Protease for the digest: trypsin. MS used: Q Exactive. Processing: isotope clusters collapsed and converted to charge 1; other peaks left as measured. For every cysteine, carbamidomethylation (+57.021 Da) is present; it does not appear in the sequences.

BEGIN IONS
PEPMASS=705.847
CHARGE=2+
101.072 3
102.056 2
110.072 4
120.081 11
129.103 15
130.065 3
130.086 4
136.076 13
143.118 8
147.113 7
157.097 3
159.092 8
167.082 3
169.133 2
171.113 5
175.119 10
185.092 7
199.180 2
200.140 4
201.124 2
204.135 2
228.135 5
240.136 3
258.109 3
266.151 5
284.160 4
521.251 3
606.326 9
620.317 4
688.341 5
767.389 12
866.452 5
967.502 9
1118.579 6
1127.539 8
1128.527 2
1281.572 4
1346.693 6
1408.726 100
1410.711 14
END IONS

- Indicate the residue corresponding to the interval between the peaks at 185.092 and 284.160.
  Subtraction gives 99.068, which matches the residue mass of valine (V) (99.068).

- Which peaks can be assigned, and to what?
  m/z 175.119: y1
m/z 521.251: y4
m/z 620.317: y5
m/z 767.389: y6
m/z 866.452: y7
m/z 967.502: y8
m/z 1127.539: y9
m/z 185.092: b2
m/z 284.160: b3
m/z 167.082: b2-H2O
m/z 266.151: b3-H2O
m/z 157.097: a2
m/z 120.081: immonium F

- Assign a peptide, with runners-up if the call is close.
  PSVCTVFVSVCR - near certain

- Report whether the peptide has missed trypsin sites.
  Missed cleavages: none.

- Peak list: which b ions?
  b2 and b3.

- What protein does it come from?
  Acetyl-CoA carboxylase, putative (Tb08.10K10.720, Q57YR7), residues 1083 to 1094.

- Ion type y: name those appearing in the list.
  y1, y4, y5, y6, y7, y8 and y9.